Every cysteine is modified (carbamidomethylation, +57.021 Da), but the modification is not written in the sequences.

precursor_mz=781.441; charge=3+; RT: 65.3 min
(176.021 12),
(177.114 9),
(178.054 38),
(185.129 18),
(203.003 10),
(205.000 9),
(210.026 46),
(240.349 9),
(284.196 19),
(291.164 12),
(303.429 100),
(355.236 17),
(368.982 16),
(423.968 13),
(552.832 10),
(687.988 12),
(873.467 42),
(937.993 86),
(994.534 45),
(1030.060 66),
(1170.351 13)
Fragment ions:
- 185.13: b2
- 284.20: b3
- 355.24: b4
- 873.47: y16^2+
- 937.99: y17^2+
- 994.53: y18^2+
- 1030.06: y19^2+
Best match: AIVAIENASDVFVISSRPIGQR, probability 60%
Measured neutral mass: 2341.301 Da

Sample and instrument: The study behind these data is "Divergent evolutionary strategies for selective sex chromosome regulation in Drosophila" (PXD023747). The sample under study is from Drosophila virilis. The study asks how the dosage compensation complex selects X-chromosome binding sites in Drosophila virilis compared with D. melanogaster. FLAG-tagged virilis MSL2 was affinity-purified and its interacting proteins identified by label-free mass spectrometry against FLAG-only control pull-downs, with 4 biological replicates each. The sample: treatment: FLAG-only control pull-down; extract: anti-FLAG affinity purification, on-bead tryptic digest. Proteolysis was carried out with trypsin. MS2 spectra: HCD, acquired on Q Exactive HF.